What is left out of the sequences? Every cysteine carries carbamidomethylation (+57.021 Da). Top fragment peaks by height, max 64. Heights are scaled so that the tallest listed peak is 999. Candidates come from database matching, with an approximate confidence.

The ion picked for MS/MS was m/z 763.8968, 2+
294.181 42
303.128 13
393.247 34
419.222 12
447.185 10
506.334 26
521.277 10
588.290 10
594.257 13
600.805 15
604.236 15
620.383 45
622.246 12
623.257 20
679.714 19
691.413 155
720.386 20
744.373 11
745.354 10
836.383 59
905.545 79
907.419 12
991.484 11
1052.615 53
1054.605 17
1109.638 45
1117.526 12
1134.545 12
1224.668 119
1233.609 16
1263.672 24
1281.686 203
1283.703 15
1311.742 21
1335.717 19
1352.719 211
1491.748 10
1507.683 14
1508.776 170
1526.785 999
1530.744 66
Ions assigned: 294.181 y2, 393.247 y3, 506.334 y4, 620.383 y5, 691.413 y6, 905.545 y7, 1052.615 y8, 1109.638 y9, 1224.668 y10, 1281.686 y11, 1352.719 y12, 720.386 y13 2+, 303.128 b4, 622.246 b7, 836.383 b8, 907.419 b9, 1134.545 b11, 1233.609 b12, 1263.672 y11-H2O, 604.236 b7-H2O, 1117.526 b11-NH3, 594.257 a7, 1526.785 p
Proposed peptide: SSAGDGFK(+86.04)ANLVFK (confidence 0.90)
Calculated monoisotopic mass: 1525.7777 Da | Error: +0.9 ppm | Bond coverage: 12 of 13 | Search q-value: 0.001 | Protein match: Sterol carrier protein 2 (Scp2, P32020) | Protein's organism: Mus musculus | Observed mass: 1525.779 Da | Order not fixed by the main ion series: F13-K14

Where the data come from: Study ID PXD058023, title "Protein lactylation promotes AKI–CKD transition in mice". Species of origin: Mus musculus. The study asks whether protein lactylation drives the transition from acute kidney injury to chronic kidney disease in mice. Severe and moderate ischemic AKI models (35 or 25 min bilateral renal ischemia) were compared, and the lactylome of kidney tissue was profiled over time after injury. Experimental condition: material: kidney. Peptides were produced with trypsin as the protease. MS used: timsTOF Pro. Fragment peaks have been charge-reduced to 1+ wherever their charge could be determined.